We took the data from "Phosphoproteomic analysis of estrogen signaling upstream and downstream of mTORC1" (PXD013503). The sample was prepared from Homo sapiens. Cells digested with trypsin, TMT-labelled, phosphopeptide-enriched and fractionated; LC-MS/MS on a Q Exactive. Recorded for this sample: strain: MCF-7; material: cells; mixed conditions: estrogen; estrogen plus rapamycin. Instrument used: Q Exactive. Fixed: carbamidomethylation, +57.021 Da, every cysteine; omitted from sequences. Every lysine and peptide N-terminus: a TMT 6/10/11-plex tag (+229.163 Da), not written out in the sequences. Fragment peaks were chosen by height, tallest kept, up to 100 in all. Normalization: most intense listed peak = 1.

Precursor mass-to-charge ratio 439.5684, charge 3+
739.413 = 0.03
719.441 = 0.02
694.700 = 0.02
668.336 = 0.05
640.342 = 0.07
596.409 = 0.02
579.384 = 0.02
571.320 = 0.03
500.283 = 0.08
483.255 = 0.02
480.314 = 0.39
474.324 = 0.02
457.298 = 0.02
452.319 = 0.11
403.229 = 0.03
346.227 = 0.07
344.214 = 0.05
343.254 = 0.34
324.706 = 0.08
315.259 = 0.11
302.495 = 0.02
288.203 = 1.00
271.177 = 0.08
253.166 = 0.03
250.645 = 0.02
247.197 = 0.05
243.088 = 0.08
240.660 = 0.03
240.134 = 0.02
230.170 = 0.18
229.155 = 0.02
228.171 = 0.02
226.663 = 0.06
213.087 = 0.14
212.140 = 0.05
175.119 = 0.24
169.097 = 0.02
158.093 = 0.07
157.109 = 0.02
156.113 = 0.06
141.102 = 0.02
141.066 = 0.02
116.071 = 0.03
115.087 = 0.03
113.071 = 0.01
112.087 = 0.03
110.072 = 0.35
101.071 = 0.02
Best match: LHVS[+79.9663]APDLR
Confidence: 99%
Modifications: phosphorylation on S4; Calculated monoisotopic mass: 1315.6852 Da; Precursor mass error: -1.4 ppm; Bonds covered: 8 of 8; Protein match: C2 calcium-dependent domain-containing protein 4D (C2CD4D, B7Z1M9); Position in protein: 125-133; Taxon: Homo sapiens; Measured neutral mass: 1315.683 Da; Order not fixed by the main ion series: none
Annotated peaks:
y2	288.203
b2	480.314
imm. H	110.072
b1	343.254
y1	175.119
whole tag	230.170
int. PD	213.087
a1	315.259
a2	452.319
b4-H3PO4++	324.706
y4	500.283
y2-NH3	271.177
y1-NH3	158.093
y6-H3PO4	640.342
y5	571.320
y3	403.229
imm. R-NH3	112.087
b2++	240.660
y7-H3PO4	739.413
int. AP	169.097
b5-H3PO4	719.441
y4++	250.645
int. AP-CO	141.102
y1-H2O	157.109
y4-NH3	483.255
b3	579.384